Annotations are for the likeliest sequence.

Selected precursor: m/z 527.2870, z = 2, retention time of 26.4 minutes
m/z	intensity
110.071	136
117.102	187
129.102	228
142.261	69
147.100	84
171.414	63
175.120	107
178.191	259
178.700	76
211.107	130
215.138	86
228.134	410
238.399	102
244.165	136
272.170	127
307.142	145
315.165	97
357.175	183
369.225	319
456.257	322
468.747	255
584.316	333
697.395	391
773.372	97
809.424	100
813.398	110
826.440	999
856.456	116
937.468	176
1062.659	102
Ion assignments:
175.120: y1
211.107: b2-NH3
228.134: b2
272.170: y2
357.175: b3
369.225: y3
456.257: y4
468.747: y8-H2O^2
584.316: y5
697.395: y6
809.424: y7-NH3
826.440: y7
937.468: y8-NH3
Likeliest peptide: VQELQSPPR
Match confidence: 0.99
Other contenders: none found
PTMs: none
Molecular formula: C45H76N14O15
Calculated mass: 1052.5615 Da
Mass error: -1.9 ppm
Matched intensity: 65%
Bond coverage: 7 of 8
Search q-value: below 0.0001
Precursor neutral mass: 1052.559 Da
Order not fixed by the main ion series: V1-Q2

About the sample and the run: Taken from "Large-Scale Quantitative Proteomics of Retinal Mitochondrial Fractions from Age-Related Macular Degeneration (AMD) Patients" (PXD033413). Taxon: Homo sapiens. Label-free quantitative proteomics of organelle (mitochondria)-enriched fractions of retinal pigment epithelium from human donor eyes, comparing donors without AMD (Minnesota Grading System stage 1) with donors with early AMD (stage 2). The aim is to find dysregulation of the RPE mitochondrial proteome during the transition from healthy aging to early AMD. The sample: material: retinal pigment epithelium, organelle-enriched fraction; clinical group: no AMD (Minnesota Grading System stage 1). Protein cleavage by trypsin. MS used: Orbitrap Fusion Lumos.